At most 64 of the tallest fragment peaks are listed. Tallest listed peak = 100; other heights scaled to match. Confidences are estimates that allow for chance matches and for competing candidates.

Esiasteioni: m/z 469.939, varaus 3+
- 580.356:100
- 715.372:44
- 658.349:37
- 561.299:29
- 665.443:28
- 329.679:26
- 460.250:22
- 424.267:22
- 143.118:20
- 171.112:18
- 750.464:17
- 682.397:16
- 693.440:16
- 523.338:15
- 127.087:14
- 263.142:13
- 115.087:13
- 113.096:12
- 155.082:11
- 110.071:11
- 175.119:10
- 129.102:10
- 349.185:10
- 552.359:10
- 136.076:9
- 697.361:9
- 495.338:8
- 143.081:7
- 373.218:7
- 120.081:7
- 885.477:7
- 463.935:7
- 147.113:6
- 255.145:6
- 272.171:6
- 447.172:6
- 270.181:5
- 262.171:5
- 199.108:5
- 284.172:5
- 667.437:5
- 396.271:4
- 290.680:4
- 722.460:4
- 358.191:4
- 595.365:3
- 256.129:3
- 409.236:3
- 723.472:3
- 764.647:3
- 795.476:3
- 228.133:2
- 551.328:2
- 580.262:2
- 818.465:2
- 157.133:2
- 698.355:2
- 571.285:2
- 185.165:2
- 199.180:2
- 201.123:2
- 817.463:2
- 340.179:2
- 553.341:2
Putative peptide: RGPLVGIGPTSTPR
Chance of being right: 99%
Mods: none; Elemental formula: C61H106N20O18; Calculated monoisotopic mass: 1406.7994 Da; Share of listed intensity explained: 76%; Cleavages seen: 10 of 13; Source protein: Nuclear pore complex protein Nup133 (Nup133, Q8R0G9); Residues: 17-30; Order taken from the database: R1-L4
Labelled peaks:
ion	m/z
y1	175.119
y2	272.171
y3	373.218
y4	460.250
y5	561.299
y6	658.349
y6++	329.679
y7	715.372
y7++	358.191
y9	885.477
b4	424.267
b5	523.338
b5++	262.171
b6	580.356
b6++	290.680
b7	693.440
b8	750.464
y2-NH3	255.145
y7-H2O	697.361
y7-H2O++	349.185
a4	396.271
a5	495.338
a6	552.359
a7	665.443
parent-H2O+++	463.935
internal-GP-CO	127.087
internal-GI-CO	143.118
internal-GP	155.082
internal-GI	171.112
internal-PT	199.108
internal-GIG	228.133
internal-GPT	256.129
internal-LVG	270.181

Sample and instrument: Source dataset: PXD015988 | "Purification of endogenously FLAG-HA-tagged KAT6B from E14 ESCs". Source organism: Mus musculus. Experimental condition: strain: E14 embryonic stem cells; material: nuclear extract; genotype: endogenous N-terminal FLAG-HA-tagged Kat6b; treatment: FLAG affinity purification, bait KAT6B; extract: anti-FLAG pull-down eluate, in-gel trypsin digest. Cleavage enzyme: trypsin. Instrument and fragmentation method: Orbitrap Fusion Lumos, HCD.